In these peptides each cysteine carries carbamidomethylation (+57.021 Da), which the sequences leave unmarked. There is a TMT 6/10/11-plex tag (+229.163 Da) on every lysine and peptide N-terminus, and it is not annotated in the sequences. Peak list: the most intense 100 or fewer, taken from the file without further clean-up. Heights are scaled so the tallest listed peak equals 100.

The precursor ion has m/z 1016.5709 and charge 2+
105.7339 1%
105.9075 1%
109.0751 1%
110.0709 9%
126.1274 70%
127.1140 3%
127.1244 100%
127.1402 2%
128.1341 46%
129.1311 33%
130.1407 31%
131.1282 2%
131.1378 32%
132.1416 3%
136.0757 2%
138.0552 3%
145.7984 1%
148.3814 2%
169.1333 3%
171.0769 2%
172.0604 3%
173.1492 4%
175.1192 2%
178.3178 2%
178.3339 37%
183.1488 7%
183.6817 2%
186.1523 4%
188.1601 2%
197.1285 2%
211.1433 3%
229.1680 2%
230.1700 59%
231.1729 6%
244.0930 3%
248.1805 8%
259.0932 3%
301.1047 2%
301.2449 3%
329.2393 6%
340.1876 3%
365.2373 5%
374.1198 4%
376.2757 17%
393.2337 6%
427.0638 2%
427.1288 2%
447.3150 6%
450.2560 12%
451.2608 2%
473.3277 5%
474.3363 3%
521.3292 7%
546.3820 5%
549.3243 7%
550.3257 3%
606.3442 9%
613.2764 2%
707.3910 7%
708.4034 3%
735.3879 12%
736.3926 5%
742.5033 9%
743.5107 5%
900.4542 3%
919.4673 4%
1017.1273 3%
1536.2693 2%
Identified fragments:
376.2757 y1 +K
447.3150 y2 +A
546.3820 y3 +V
742.5033 y5 +PV
393.2337 b1 +Y
450.2560 b2 +G
549.3243 b3 +V
606.3442 b4 +G
735.3879 b5 +E
365.2373 a1
521.3292 a3
707.3910 a5
340.1876 int(EPL)
136.0757 imm(Y)
230.1700 whole tag
126.1274 reporter
127.1244 reporter
128.1341 reporter
129.1311 reporter
130.1407 reporter
131.1378 reporter
132.1416 reporter 13C
231.1729 whole tag 13C
451.2608 b2 13C
550.3257 b3 13C
736.3926 b5 13C
743.5107 y5 13C
Suggested sequence: YGVGEPLESEPVVAK
Probability: 0.99
Mods: only the fixed ones | Chemical formula: C87[13C]8H152N18[15N]2O28 | Mass error: -1.1 ppm | Bond coverage: 9 of 14 | From protein: Titin (TTN, Q8WZ42) | Protein's organism: Homo sapiens | Measured neutral mass: 2031.127 Da | Stretches of unproven order: P6-E10, P11-V12

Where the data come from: The sample originates from Homo sapiens. Experimental condition: material: lower extremity artery. The protease used was trypsin. Setup: TripleTOF 5600, HCD.